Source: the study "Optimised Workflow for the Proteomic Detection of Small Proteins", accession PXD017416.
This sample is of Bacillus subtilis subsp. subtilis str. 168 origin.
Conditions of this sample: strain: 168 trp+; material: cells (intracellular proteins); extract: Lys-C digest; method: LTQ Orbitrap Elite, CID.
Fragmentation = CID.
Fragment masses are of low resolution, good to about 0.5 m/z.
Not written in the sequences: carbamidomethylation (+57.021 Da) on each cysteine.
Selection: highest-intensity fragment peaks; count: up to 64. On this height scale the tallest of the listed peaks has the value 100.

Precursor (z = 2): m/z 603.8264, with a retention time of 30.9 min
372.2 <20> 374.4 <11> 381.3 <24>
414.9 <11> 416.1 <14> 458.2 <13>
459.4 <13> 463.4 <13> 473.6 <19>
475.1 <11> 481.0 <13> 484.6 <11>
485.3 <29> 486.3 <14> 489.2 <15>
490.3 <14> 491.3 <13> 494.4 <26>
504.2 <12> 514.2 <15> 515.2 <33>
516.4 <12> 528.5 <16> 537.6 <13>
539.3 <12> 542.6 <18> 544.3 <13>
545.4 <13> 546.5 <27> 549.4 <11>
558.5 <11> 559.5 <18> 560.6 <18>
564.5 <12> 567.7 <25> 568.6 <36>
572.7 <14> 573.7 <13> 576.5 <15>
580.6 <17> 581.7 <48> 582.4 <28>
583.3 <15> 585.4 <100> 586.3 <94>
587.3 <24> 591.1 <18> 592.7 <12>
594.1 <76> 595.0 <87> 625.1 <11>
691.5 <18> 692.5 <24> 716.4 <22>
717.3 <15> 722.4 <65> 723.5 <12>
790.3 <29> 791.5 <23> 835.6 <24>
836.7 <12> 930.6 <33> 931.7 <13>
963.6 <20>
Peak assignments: 381.3: y3, 494.4: y4, 722.4: y6, 835.6: y7, 963.6: y8, 546.5: y9^2, 372.2: b3, 485.3: b4, 595.0: precursor-H2O^2, 723.5: y6 iso1, 836.7: y7 iso1
Ranking:
  DQQILDLPHK (0.98)
Modified residues: none
Molecular formula: C53H87N15O17
Monoisotopic mass: 1205.6404 Da
Mass error: -1.8 ppm
Cleavages seen: 6 of 9
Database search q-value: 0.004
Order not shown by the fragments: L5-D6, P8-K10